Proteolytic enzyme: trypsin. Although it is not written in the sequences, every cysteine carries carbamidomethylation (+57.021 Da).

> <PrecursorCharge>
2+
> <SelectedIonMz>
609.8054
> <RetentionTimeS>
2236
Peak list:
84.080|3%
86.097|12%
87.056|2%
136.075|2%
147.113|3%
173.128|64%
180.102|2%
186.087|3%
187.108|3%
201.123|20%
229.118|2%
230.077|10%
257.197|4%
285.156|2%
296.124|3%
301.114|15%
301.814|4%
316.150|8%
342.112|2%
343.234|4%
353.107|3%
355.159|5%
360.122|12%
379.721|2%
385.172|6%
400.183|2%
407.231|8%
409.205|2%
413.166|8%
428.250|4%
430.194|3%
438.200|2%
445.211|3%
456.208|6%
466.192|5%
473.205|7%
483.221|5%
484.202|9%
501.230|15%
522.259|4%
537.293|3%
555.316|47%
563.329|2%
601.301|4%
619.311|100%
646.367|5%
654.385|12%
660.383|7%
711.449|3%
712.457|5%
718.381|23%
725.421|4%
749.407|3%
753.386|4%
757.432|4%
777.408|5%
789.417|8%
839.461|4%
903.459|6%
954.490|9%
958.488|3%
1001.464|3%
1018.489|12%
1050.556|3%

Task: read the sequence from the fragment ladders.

The uncharged mass of the precursor at m/z 609.8054 (2+) is 1217.596 Da.

y series from the C-terminal end, starting value H2O + H+ (19.018):
y1 147.113: +128.095 = K
y3 407.231: +260.118 = a gap (could be L/I + M(+15.99), or P + Y, in either order)
y4 522.259: +115.028 = D
y5 619.311: +97.052 = P
y6 718.381: +99.070 = V
y7 789.417: +71.036 = A
y8 903.459: +114.042 = N
y9 1018.489: +115.030 = D
Intact peptide (MH+) less the final y ion: 200.11 = a gap (could be L/I + S, or T + V, in either order)

b ions, from the N-terminus, starting at a proton (1.007):
b2 201.123: +200.116 = a gap (could be L/I + S, or T + V, in either order)
b3 316.150: +115.027 = D
b4 430.194: +114.044 = N
b5 501.230: +71.036 = A

Together the steps give {200.116}DNAVPD{260.118}K, with each open stretch written as its mass.

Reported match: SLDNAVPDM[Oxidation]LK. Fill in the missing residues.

Gap 200.116 -> SL (200.116)
Gap 260.118 -> M[Oxidation]L (260.119)
Calculated mass 1217.596 Da; observed 1217.596 Da.

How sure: 99%
Peak annotations: 147.11 y1, 407.23 y3, 522.26 y4, 619.31 y5, 718.38 y6, 789.42 y7, 903.46 y8, 1018.49 y9, 201.12 b2, 316.15 b3, 430.19 b4, 501.23 b5, 343.23 y3-CH4SO, 555.32 y5-CH4SO, 654.39 y6-CH4SO, 725.42 y7-CH4SO, 839.46 y8-CH4SO, 954.49 y9-CH4SO, 1001.46 y9-NH3, 413.17 b4-NH3, 483.22 b5-H2O, 484.20 b5-NH3, 173.13 a2, 186.09 NA internal, 229.12 LD internal, 230.08 DN internal, 285.16 NAV internal, 301.11 DNA internal, 360.12 PDM[Oxidation] internal, 400.18 DNAV internal, 473.21 PDM[Oxidation]L internal, 84.08 imm K-NH3, 86.10 imm L/I, 87.06 imm N
Further peaks fit a co-eluting peptide: FRGTLAMPSIGYGSNKK (3+), giving 646.37 b6, 753.39 y7, 777.41 b7, 1050.56 y10